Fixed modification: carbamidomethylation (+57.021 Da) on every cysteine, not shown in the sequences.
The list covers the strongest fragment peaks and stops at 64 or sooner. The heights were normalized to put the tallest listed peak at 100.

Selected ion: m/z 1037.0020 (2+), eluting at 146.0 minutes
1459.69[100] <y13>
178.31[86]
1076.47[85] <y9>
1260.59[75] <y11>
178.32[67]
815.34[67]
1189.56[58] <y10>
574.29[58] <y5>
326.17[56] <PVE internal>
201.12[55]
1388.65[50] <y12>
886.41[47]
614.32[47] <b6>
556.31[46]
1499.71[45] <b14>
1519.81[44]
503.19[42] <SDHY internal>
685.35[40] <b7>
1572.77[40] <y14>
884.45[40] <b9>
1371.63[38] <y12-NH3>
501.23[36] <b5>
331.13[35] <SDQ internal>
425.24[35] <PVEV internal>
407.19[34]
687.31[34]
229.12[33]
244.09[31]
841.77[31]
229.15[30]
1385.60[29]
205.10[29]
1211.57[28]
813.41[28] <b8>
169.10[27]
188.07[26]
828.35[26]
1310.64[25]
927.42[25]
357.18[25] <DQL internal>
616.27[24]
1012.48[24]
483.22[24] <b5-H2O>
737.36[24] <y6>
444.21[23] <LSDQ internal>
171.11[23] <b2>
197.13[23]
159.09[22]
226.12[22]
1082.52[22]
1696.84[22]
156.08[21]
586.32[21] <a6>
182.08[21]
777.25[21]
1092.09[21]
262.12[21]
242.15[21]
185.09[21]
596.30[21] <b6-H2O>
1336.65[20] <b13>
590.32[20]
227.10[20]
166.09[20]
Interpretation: GLSDQLAQAISDHYPVEVM
Probability correct: 0.99
Mods: none
Molecular formula: C90H141N23O31S
Calculated monoisotopic mass: 2071.9885 Da
Precursor mass error: +0.5 ppm
Intensity explained: 48%
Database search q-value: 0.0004
Protein: Deoxyribonuclease-1 (DNASE1, P24855)
Neutral mass: 2071.989 Da
Order not fixed by the main ion series: G1-L2, S3-Q5, S11-H13, P15-M19

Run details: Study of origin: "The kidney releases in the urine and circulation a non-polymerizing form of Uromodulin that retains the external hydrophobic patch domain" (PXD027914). The sample originates from Homo sapiens. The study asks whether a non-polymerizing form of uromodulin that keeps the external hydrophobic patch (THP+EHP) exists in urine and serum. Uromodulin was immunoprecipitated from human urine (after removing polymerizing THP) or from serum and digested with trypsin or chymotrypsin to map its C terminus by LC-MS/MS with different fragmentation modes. Sample details: method: Orbitrap Fusion Lumos, chymotrypsin digest, EThcD. The protease used was chymotrypsin. Peptides were fragmented with HCD.